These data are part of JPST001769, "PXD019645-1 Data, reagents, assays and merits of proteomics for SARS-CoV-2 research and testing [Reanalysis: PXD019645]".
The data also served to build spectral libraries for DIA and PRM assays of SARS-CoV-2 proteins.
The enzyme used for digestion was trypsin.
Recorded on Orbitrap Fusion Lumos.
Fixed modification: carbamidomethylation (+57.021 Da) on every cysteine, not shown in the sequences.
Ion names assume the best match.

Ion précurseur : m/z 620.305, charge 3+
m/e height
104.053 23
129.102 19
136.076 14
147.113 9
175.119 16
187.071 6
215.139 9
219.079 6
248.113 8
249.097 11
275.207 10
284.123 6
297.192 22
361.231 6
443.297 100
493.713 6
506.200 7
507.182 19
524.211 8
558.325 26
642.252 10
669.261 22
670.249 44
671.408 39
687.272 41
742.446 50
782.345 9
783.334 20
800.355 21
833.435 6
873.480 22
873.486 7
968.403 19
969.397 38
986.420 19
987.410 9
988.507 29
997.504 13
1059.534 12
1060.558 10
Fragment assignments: 104.05 is immonium M, 129.10 is y1-H2O, 136.08 is immonium Y, 147.11 is y1, 187.07 is int AD, 248.11 is b2-H2O, 249.10 is b2-NH3, 275.21 is y2, 284.12 is int DPA, 297.19 is int PAK, 443.30 is y4, 493.71 is b8++, 506.20 is b4-H2O, 507.18 is b4-NH3, 524.21 is b4, 558.33 is y5, 669.26 is b5-H2O, 670.25 is b5-NH3, 671.41 is y6, 687.27 is b5, 742.45 is y7, 782.35 is b6-H2O, 783.33 is b6-NH3, 800.36 is b6, 873.49 is y8, 968.40 is b8-H2O, 969.40 is b8-NH3, 986.42 is b8, 988.51 is y9
Assignment: QHEEYIADMALDPAKK
Confidence in the match: 0.99
Modified residues: none
Chemical formula: C81H127N21O27S
Theoretical neutral mass: 1857.8931 Da
Bonds covered: 11 of 15
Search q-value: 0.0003